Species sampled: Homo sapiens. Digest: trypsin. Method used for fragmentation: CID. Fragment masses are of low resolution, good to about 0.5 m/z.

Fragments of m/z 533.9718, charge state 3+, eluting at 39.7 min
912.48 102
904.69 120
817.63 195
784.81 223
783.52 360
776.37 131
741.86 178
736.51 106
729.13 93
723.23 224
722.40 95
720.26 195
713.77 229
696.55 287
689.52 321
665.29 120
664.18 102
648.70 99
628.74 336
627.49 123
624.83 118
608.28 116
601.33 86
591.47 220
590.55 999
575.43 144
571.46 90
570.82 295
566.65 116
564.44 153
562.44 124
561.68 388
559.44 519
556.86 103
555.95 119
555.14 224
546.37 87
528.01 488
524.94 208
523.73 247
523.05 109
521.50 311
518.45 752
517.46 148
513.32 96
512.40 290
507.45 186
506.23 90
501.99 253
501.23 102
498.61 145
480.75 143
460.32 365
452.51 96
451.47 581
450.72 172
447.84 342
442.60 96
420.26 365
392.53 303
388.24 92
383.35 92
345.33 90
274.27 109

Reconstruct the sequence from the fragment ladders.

The precursor is at m/z 533.9718, its charge is 3+, and its neutral mass is 1598.894 Da.

The y series is read from the C-terminus and starts from water plus a proton (19.018):
y2 274.27: +255.25 = perhaps R + V (order unknown)
y3 460.32: +186.05 = W
y4 559.44: +99.12 = V
y5 696.55: +137.11 = H
y6 783.52: +86.97 = S
Mass difference, last y ion to MH+: 816.38 = an open gap

b series, reading in from the N-terminus, initial value a proton (1.007):
b1 420.26: +419.25 = D with the terminal +304.21
b3 590.55: +170.29 = perhaps A + V, or G + L/I (order unknown)
b4 689.52: +98.97 = V
b5 817.63: +128.11 = Q
b6 904.69: +87.06 = S

Reading, N- to C-terminus: (+304.21)-D(170.29 Da)VQSHVW(255.25 Da) (unresolved stretches are given as masses).

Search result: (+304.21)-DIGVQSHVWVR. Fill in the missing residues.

IG accounts for the 170.29 gap (calc. 170.106).
VR accounts for the 255.25 gap (calc. 255.170).
Peptide mass: 1598.885 Da (calculated).

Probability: 99%
Annotated peaks:
  274.27 y2
  392.53 y6++
  420.26 b1
  460.32 y3
  521.50 b7++
  528.01 precursor-H2O+++
  559.44 y4
  570.82 b8++
  590.55 b3
  591.47 b3 M+1
  664.18 b9++
  689.52 b4
  696.55 y5
  713.77 b10++
  783.52 y6
  817.63 b5
  904.69 b6